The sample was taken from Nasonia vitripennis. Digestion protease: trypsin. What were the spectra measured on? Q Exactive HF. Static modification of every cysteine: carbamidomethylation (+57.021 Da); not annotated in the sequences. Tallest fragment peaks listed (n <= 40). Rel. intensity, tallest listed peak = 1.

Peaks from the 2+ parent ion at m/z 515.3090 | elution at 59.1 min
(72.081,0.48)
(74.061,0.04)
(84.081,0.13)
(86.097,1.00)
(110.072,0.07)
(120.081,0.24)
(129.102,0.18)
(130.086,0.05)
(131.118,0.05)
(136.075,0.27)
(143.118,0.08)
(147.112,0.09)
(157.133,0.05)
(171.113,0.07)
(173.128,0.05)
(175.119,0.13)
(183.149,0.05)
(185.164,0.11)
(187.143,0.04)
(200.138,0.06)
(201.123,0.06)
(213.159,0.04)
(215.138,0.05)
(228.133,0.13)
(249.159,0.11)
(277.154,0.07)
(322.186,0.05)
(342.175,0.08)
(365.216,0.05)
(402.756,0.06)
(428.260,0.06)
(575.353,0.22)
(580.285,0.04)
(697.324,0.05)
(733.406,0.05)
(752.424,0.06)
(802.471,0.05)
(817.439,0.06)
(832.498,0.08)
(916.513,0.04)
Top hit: INNIPIFAK
Posterior probability: 99%
Error: +1.5 ppm | Intensity explained: 51% | Bond coverage: 6 of 8 | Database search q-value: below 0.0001 | Protein's organism: Nasonia vitripennis | Residues whose order the peaks leave open: P5-I6, F7-A8
Peak annotations: 147.112 = y1 | 365.216 = y3 | 575.353 = y5 | 802.471 = y7 | 916.513 = y8 | 228.133 = b2 | 342.175 = b3 | 129.102 = y1-H2O | 130.086 = y1-NH3 | 201.123 = y2-NH3 | 200.138 = a2 | 84.081 = Imm-K-NH3 | 86.097 = Imm-L/I | 120.081 = Imm-F